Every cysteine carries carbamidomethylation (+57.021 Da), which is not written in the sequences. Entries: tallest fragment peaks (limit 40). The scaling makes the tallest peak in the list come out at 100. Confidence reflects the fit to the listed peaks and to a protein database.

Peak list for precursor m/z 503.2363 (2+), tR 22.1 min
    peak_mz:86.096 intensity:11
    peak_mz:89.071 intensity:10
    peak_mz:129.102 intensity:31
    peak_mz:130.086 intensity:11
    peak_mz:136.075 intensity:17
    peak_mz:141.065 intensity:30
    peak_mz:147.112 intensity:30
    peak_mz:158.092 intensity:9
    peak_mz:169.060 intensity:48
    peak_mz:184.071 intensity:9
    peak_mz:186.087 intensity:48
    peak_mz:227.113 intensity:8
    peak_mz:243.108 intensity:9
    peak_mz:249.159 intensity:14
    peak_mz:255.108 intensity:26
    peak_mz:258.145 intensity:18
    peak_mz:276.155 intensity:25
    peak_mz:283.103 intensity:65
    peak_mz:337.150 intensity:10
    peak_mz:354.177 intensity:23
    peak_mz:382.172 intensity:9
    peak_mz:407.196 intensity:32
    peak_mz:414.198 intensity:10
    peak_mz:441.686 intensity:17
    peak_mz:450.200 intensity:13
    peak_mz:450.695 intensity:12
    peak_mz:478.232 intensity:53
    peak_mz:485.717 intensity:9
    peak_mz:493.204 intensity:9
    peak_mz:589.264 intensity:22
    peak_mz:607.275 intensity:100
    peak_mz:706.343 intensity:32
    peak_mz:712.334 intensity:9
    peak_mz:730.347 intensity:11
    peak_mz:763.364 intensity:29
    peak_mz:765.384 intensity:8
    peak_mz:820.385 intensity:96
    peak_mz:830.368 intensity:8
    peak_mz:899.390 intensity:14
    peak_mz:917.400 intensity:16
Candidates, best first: {"ANGGVEAMEK": "confident"}
Elemental formula: C40H68N12O16S
Calculated mass: 1004.4597 Da
Precursor error: -1.6 ppm
Share of listed intensity explained: 71%
Cleavages seen: 8 of 9
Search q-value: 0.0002
From protein: Phosphoserine aminotransferase (serC, A0A2D3L5L3)
Position in protein: 250-259
Taxon: Prevotella intermedia
Neutral mass: 1004.458 Da
Peak labels: 129.102 is y1-H2O, 130.086 is y1-NH3, 147.112 is y1, 158.092 is a2, 169.060 is b2-NH3, 186.087 is b2, 243.108 is b3, 258.145 is y2-H2O, 276.155 is y2, 283.103 is b4-NH3, 382.172 is b5-NH3, 407.196 is y3, 478.232 is y4, 589.264 is y5-H2O, 607.275 is y5, 706.343 is y6, 763.364 is y7, 820.385 is y8, 917.400 is y9-NH3

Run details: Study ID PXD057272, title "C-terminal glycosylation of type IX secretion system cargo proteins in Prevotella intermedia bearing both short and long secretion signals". Origin (species): Prevotella intermedia ATCC 25611 = DSM 20706. The study characterises C-terminal glycosylation and signal cleavage of type IX secretion system cargo proteins in Prevotella intermedia, which carry short or long C-terminal signal domains. Membrane and outer membrane vesicle fractions were partially deglycosylated, separated by SDS-PAGE into gel segments and analysed by LC-MS/MS; culture fluid proteins below 10 kDa were analysed to locate cleavage sites. Anaerobic culture 24 h; membrane, vesicle and culture fluid fractions; partial TFMS deglycosylation; SDS-PAGE into 12 gel segments, in-gel trypsin digestion; nanoLC-MS/MS on Orbitrap Fusion Lumos with FAIMS (-25/-45 V), HCD and targeted CID. Recorded for this sample: strain: ATCC 25611; medium: brain-heart infusion and tryptic soy broth with hemin, vitamin K and cysteine; time: 24 h growth. enzyme=trypsin. Acquired on Orbitrap Fusion Lumos with HCD.